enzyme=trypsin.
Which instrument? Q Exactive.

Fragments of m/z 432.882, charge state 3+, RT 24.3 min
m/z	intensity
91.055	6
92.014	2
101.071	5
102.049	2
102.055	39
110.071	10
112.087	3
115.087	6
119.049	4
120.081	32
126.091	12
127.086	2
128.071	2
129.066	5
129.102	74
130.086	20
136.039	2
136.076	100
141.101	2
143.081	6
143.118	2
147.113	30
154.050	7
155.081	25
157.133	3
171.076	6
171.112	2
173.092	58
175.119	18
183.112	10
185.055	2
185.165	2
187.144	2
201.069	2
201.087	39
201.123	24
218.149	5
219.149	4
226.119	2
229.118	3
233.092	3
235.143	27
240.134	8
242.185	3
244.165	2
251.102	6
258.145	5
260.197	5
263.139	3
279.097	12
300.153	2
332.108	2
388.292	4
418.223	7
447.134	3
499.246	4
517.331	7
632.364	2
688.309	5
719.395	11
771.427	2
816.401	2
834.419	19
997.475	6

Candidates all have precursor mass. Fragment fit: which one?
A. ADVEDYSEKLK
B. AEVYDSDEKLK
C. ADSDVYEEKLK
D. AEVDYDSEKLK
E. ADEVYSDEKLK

B, which is AEVYDSDEKLK. Matched b and y ions by option: 4 for A, 11 for B, 4 for C, 9 for D and 6 for E.

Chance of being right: 0.99
Peak assignments:
147.113 → y1
260.197 → y2
388.292 → y3
517.331 → y4
632.364 → y5
719.395 → y6
834.419 → y7
997.475 → y8
499.246 → y8²⁺
201.087 → b2
300.153 → b3
129.102 → y1-H2O
130.086 → y1-NH3
242.185 → y2-H2O
816.401 → y7-H2O
173.092 → a2
201.123 → int(EV-CO)
229.118 → int(EV)
235.143 → int(VY-CO)
240.134 → int(EK-H2O)
251.102 → int(YD-CO)
258.145 → int(EK)
263.139 → int(VY)
279.097 → int(YD)
332.108 → int(SDE)
447.134 → int(DSDE)
102.055 → imm(E)
136.076 → imm(Y)